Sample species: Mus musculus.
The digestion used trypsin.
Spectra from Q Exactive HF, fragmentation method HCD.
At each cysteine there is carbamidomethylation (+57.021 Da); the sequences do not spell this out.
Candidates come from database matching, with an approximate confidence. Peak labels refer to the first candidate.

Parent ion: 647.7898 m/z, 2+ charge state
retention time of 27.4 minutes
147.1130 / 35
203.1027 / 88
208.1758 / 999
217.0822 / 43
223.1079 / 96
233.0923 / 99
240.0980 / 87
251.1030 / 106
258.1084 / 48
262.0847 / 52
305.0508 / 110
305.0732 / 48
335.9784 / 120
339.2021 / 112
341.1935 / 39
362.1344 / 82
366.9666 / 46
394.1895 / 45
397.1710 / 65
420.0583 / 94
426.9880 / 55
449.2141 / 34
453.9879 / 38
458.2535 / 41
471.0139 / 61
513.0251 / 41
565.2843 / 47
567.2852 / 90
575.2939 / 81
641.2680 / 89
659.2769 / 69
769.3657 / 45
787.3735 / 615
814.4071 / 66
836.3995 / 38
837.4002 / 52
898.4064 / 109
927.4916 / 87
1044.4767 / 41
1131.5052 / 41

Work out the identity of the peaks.
147.1130: y1+ | 341.1935: y3+ | 575.2939: y5+ | 787.3735: y7+ | 394.1895: y7++ | 1044.4767: y9+ | 1131.5052: y10+ | 251.1030: b2+ | 769.3657: y7-H2O+ | 898.4064: y8-NH3+ | 449.2141: y8-H2O++ | 233.0923: b2-H2O+ | 362.1344: b3-H2O+ | 223.1079: a2+ | 641.2680: PDFSGH internal

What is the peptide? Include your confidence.
YSEQPDFSGHK 99%

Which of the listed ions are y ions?
y1, y3, y5, y7, y9 and y10.